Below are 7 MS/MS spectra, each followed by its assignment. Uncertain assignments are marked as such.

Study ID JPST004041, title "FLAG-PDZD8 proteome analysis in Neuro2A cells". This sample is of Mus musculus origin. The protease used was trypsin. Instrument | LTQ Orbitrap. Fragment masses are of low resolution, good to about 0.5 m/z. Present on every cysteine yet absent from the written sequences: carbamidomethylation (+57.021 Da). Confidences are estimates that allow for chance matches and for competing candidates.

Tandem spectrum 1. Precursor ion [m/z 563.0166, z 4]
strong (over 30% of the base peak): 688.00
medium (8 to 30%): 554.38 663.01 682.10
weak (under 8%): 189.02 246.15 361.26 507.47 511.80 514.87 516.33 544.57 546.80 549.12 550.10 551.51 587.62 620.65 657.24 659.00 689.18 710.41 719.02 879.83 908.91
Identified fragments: {"y(2) +AR": 246.15, "y(16)³⁺": 620.65, "y(17)³⁺ +D": 659.00, "y(18)³⁺ +S": 688.00, "b(2) +GM": 189.02, "b(18)-H2O³⁺ or b(18)-NH3³⁺": 663.01, "y(18)-NH3³⁺ or y(18)-H2O³⁺": 682.10}
Interpretation: GMSDVAQEKNKNQEESIDAR
How sure: fairly confident, 90%
Other contenders: nothing close
Modifications: none | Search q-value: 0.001 | Source protein: Protein flightless-1 homolog (Flii, Q9JJ28)

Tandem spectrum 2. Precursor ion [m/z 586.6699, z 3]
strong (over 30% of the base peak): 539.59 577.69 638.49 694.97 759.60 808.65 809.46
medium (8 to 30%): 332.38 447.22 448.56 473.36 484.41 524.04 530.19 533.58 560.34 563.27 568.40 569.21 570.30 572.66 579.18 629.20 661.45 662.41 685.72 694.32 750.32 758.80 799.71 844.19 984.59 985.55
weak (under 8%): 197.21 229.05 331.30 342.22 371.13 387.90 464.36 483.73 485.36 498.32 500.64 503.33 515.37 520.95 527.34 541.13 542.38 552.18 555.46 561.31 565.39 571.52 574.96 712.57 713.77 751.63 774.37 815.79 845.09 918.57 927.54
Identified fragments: {"y(3) +GKK": 332.38, "y(4) +D": 447.22, "y(5) +L": 560.34, "y(6) +T": 661.45, "y(6)²⁺": 331.30, "y(7) +I": 774.37, "y(7)²⁺": 387.90, "y(9) +SG": 918.57, "y(10)²⁺ +K": 524.04, "y(14)²⁺": 758.80, "y(15)²⁺ +V": 808.65, "y(15)³⁺": 539.59, "y(16)²⁺ +A": 844.19, "y(16)³⁺": 563.27, "b(4)": 371.13, "b(7) +LVE": 712.57, "b(9) +KS": 927.54, "b(9)²⁺": 464.36, "b(10) +G": 984.59, "y(5)-H2O": 542.38, "y(15)-H2O²⁺": 799.71, "b(6)-H2O": 565.39, "y(13)²⁺ or b(7)-H2O": 694.32, "y(5)+i": 561.31, "y(6)+i": 662.41}
Interpretation: AAVELVEKSGITLDGKK
How sure: confident, 99%
Other contenders: nothing close
Modifications: none | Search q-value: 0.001 | Source protein: Monofunctional C1-tetrahydrofolate synthase, mitochondrial (Mthfd1l, Q3V3R1)

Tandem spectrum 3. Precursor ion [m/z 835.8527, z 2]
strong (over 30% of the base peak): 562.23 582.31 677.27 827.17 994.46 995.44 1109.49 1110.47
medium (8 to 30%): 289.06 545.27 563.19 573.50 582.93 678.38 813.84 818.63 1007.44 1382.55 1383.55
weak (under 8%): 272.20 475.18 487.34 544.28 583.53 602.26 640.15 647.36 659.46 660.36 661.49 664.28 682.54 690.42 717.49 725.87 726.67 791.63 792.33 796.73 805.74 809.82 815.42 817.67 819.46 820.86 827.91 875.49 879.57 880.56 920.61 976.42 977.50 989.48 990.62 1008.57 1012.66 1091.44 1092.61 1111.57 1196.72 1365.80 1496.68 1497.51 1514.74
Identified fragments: {"y(2) +NR": 289.06, "y(4) +GE": 475.18, "y(5) +S": 562.23, "y(6) +D": 677.27, "y(7) +D": 792.33, "y(9) +SQ": 1007.44, "y(10)²⁺ +R": 582.31, "y(12)²⁺ +TD": 690.42, "y(13)²⁺ +A": 725.87, "b(6)": 664.28, "b(9) +SQD": 994.46, "b(10) +D": 1109.49, "b(13) +SGE": 1382.55, "b(14) +N": 1496.68, "y(2)-NH3": 272.20, "y(5)-H2O": 544.28, "y(5)-NH3": 545.27, "y(6)-NH3": 660.36, "y(9)-H2O": 989.48, "y(10)-H2O²⁺": 573.50, "b(6)-NH3": 647.36, "b(9)-H2O": 976.42, "b(9)-NH3": 977.50, "b(10)-H2O": 1091.44, "precursor-H2O²⁺": 827.17, "y(5)+i": 563.19, "y(6)-NH3+i": 661.49, "y(6)+i": 678.38, "b(9)+i": 995.44, "y(9)+i": 1008.57, "b(10)-H2O+i": 1092.61, "b(10)+i": 1110.47, "b(13)+i": 1383.55}
Interpretation: YGATDRSQDDSGENR
How sure: confident, 99%
Other contenders: nothing close
Modifications: none | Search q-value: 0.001 | Source protein: RNA-binding protein 10 (Rbm10, Q99KG3)

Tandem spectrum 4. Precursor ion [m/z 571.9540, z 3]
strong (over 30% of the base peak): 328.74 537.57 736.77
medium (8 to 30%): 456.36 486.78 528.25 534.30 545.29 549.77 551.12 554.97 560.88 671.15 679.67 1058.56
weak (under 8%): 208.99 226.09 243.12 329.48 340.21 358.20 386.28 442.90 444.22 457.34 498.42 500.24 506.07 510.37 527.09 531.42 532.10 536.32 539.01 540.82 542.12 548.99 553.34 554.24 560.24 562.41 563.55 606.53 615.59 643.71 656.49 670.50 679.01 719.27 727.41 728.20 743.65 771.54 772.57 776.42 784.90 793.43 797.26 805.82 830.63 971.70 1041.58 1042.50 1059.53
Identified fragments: {"y(4)": 358.20, "y(7) +ARA": 656.49, "y(7)²⁺": 328.74, "y(8) +D": 771.54, "y(8)²⁺": 386.28, "y(9)²⁺ +I": 442.90, "y(10) +S": 971.70, "y(11)²⁺ +E": 551.12, "y(12)²⁺ +E": 615.59, "y(13)²⁺ +Q": 679.67, "y(14)²⁺ +N": 736.77, "y(15)³⁺ +K": 534.30, "b(9)": 1058.56, "b(12)²⁺ +ARA": 679.01, "y(15)-H2O³⁺": 528.25, "y(8)+i": 772.57, "b(9)+i": 1059.53}
Interpretation: NKNQEESIDARAPGGK
How sure: confident, 99%
Other contenders: nothing close
Modifications: none | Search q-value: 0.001 | Source protein: Protein flightless-1 homolog (Flii, Q9JJ28)

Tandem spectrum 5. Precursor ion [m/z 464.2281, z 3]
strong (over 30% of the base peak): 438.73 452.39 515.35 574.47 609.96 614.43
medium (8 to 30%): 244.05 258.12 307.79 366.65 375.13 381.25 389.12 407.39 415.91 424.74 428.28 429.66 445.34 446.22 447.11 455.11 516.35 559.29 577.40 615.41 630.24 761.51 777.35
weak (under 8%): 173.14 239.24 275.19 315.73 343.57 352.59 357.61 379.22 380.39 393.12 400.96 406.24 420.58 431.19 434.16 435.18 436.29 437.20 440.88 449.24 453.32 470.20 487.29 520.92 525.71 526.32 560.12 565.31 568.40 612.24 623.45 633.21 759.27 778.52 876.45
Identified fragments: {"y(4)": 428.28, "y(5) +S": 515.35, "y(5)²⁺": 258.12, "y(6) +V": 614.43, "y(6)²⁺": 307.79, "y(7) +F": 761.51, "y(7)²⁺": 381.25, "y(9)²⁺ +EC": 525.71, "y(10)²⁺ +P": 574.47, "y(11)²⁺ +A": 609.96, "b(2) +GD": 173.14, "b(3) +A": 244.05, "b(5) +PE": 470.20, "b(6) +C": 630.24, "b(6)²⁺": 315.73, "b(7) +F": 777.35, "b(7)²⁺": 389.12, "b(8) +V": 876.45, "b(8)²⁺": 438.73, "y(8)-H2O²⁺": 452.39, "b(6)-H2O": 612.24, "b(7)-H2O": 759.27, "y(5)+i": 516.35, "y(6)+i": 615.41, "b(7)+i": 778.52}
Interpretation: GDAPECFVSPLAK
How sure: confident, 99%
Other contenders: nothing close
Modifications: only the fixed ones | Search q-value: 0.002 | Source protein: Monofunctional C1-tetrahydrofolate synthase, mitochondrial (Mthfd1l, Q3V3R1)

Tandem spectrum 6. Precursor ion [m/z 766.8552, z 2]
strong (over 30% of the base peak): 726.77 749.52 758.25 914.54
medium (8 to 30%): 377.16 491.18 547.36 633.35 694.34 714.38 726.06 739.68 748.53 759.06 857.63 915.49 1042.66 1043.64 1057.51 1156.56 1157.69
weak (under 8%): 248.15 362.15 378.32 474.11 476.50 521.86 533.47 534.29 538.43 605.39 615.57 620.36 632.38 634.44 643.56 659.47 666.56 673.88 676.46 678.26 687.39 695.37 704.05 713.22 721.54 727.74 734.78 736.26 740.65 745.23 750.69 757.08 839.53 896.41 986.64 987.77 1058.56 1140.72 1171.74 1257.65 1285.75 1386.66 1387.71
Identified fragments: {"y(3) +TEK": 377.16, "y(5) +AV": 547.36, "y(6) +F": 694.34, "y(7) +Y": 857.63, "y(8) +G": 914.54, "y(9) +K": 1042.66, "y(9)²⁺": 521.86, "y(10) +E": 1171.74, "y(11) +N": 1285.75, "y(11)²⁺": 643.56, "b(2) +CS": 248.15, "b(3) +N": 362.15, "b(4) +E": 491.18, "b(9)": 1057.51, "b(10) +V": 1156.56, "b(11) +T": 1257.65, "b(12) +E": 1386.66, "y(8)-H2O": 896.41, "b(4)-NH3": 474.11, "precursor-H2O²⁺": 758.25, "y(3)+i": 378.32, "y(6)+i": 695.37, "y(8)+i": 915.49, "y(9)+i": 1043.64, "b(9)+i": 1058.56, "b(10)+i": 1157.69, "b(12)+i": 1387.71}
Interpretation: CSNEKGYFAVTEK
How sure: confident, 99%
Other contenders: nothing close
Modifications: only the fixed ones | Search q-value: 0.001 | Source protein: Protein flightless-1 homolog (Flii, Q9JJ28)

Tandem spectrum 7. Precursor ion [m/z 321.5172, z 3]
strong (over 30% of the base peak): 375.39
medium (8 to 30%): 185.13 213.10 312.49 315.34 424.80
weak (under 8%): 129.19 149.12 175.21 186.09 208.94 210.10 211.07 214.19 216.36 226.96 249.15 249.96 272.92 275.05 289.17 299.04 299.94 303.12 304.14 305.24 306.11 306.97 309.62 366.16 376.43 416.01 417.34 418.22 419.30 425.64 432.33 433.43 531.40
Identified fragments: no assignments
Interpretation: none found